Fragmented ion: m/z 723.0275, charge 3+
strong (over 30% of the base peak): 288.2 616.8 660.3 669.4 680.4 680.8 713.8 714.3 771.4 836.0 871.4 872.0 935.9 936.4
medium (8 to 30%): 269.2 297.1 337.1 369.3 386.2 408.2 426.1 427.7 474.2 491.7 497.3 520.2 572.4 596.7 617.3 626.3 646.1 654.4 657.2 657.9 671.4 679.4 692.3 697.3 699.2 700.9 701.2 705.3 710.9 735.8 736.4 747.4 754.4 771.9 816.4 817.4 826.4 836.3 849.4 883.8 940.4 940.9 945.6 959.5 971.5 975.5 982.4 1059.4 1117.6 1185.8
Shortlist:
  AGPAEAEAERPIDISWADIR 99%
Mods: none | Explained intensity: 53% | Cleavages seen: 15 of 19 | Protein: tRNA-binding domain-containing protein (AB1Y20_011333, A0AB34IMX3) | Location: 260-279 | Species: Prymnesium parvum | Order not shown by the fragments: A1-G2, P11-I12, A17-D18, I19-R20
Explained peaks: 269.2 is a(4), 288.2 is y(2), 297.1 is b(4), 386.2 is y(3)-NH3, 408.2 is b(5)-H2O, 474.2 is y(4), 491.7 is b(10)++, 497.3 is b(6), 596.7 is b(12)++, 626.3 is b(7), 654.4 is b(13)++, 660.3 is y(5), 669.4 is a(8), 671.4 is y(11)++, 679.4 is b(8)-H2O, 680.8 is y(18)+++, 697.3 is b(8), 710.9 is b(14)++, 735.8 is y(12)++, 747.4 is y(6), 754.4 is b(15)++, 771.4 is y(13)++, 826.4 is b(9), 836.0 is y(14)++, 871.4 is y(15)++, 936.4 is y(16)++, 940.4 is b(18)++, 971.5 is y(17)++, 975.5 is y(8), 982.4 is b(10), 1185.8 is y(10)

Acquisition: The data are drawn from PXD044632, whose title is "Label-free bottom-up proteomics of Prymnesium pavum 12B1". The biological source of the sample is Prymnesium parvum. Sample details: strain: 12B1; material: lyophilized cell pellet; extract: tryptic peptides (urea/SDS lysate). Digestion enzyme: trypsin. These are CID spectra acquired on Orbitrap Fusion. MS2 resolution: low (0.5 m/z tolerance).